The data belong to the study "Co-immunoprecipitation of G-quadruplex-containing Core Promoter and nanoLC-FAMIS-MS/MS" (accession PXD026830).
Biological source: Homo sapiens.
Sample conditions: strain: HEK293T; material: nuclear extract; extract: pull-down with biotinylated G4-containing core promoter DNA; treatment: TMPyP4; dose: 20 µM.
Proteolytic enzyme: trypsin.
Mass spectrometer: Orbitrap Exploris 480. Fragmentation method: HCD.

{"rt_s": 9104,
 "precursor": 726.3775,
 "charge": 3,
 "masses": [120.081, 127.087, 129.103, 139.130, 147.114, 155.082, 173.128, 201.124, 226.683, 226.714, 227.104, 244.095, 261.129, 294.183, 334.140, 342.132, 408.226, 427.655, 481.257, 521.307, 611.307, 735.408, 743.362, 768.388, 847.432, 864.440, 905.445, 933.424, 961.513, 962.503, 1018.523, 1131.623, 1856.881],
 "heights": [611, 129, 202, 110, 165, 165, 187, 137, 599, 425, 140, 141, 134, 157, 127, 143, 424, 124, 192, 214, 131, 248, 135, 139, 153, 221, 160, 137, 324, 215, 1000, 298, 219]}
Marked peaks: 147.11 is y1+ +K, 294.18 is y2+ +F, 408.23 is y3+ +N, 521.31 is y4+ +I, 735.41 is y6+ +DV, 864.44 is y7+ +E, 961.51 is y8+ +P, 481.26 is y8++, 1018.52 is y9+ +G, 1131.62 is y10+ +I, 933.42 is b9+, 129.10 is y1-H2O+, 847.43 is y7-NH3+, 155.08 is b2-H2O+, 768.39 is b8-H2O+, 905.45 is a9+, 173.13 is internal-LS-CO, 201.12 is internal-LS, 227.10 is internal-PE, 244.10 is internal-NE, 261.13 is internal-LM(+15.99), 342.13 is internal-PED, 120.08 is immonium F
Best candidate: ATNEGLSLM(+15.99)LIGPEDVINFK - 99%
Modified residues: oxidation on M9 | Elemental formula: C96H157N23O32S | Monoisotopic mass: 2176.1086 Da | Bonds covered: 10 of 19 | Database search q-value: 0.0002 | Observed mass: 2176.111 Da | Residues whose order the peaks leave open: A1-M9, D15-V16